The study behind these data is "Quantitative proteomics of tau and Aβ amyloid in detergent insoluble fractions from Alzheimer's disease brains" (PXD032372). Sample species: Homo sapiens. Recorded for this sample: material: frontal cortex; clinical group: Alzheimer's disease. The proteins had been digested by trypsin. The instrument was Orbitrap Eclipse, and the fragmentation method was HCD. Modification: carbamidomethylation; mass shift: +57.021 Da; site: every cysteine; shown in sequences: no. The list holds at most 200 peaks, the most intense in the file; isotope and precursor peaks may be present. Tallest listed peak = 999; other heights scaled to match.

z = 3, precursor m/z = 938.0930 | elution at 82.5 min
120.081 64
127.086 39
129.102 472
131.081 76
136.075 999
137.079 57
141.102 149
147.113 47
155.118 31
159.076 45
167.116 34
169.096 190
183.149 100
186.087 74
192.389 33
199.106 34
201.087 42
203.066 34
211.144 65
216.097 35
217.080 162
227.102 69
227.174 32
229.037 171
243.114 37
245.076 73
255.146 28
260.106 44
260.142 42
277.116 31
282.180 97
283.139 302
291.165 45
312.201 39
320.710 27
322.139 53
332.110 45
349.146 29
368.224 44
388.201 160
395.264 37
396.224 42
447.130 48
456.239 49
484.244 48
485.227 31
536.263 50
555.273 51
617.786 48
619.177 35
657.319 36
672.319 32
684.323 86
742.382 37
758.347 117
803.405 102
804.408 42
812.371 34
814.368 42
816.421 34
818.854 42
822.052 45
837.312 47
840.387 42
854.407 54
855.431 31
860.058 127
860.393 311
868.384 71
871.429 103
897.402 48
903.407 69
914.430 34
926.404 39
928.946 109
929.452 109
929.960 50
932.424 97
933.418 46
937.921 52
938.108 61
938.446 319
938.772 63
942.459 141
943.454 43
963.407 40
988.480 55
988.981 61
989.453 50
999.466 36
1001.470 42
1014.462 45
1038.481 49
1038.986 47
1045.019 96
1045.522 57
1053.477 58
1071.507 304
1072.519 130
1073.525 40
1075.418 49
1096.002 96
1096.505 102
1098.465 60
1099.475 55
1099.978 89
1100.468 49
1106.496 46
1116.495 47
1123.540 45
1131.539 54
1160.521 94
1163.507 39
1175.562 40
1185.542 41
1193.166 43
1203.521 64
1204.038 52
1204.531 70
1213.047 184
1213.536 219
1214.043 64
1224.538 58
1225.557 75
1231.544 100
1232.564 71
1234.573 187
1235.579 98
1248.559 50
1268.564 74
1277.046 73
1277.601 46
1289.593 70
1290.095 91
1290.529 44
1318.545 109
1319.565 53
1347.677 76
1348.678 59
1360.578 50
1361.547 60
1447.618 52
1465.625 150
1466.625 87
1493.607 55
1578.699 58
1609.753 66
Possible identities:
1. KMGAPESGLAEYLFDKHTLGDSDN[Deamidated]ES	0.30
Neutral mass: 2811.257 Da
Matched peaks:
imm F 120.081
imm Y 136.075
imm Y isotope 137.079
internal AP-CO 141.102
internal AP 169.096
b4-NH3++ 186.087
internal PE-CO 199.106
internal AE 201.087
internal DS 203.066
y2-H2O 217.080
internal PE 227.102
b2-NH3 243.114
internal N[Deamidated]E 245.076
internal MGA 260.106
b2 260.142
y3-H2O 332.110
b4 388.201
y4-H2O 447.130
b11++ 536.263
internal PESGLA 555.273
b12++ 617.786
b8 758.347
y8 837.312
b9-NH3 854.407
b9 871.429
b17-H2O++ 928.946
b17-H2O++ isotope 929.452
b17-H2O++ 2nd isotope 929.960
precursor-NH3+++ 932.424
b10 942.459
b10 isotope 943.454
b18++ 988.480
b18++ isotope 988.981
b19++ 1045.019
b19++ isotope 1045.522
b11 1071.507
b11 isotope 1072.519
b11 2nd isotope 1073.525
y10 1075.418
y20++ 1099.978
y11 1203.521
y22-H2O++ 1204.038
y22-H2O++ isotope 1204.531
y22++ 1213.047
b12 1234.573
b12 isotope 1235.579
y23++ 1248.559
y24-NH3++ 1268.564
y24++ 1277.046
b24++ 1289.593
b24++ isotope 1290.095
y12 1318.545
b13 1347.677
b13 isotope 1348.678
y13-H2O 1447.618
y13 1465.625
y13 isotope 1466.625
y14 1578.699
b15 1609.753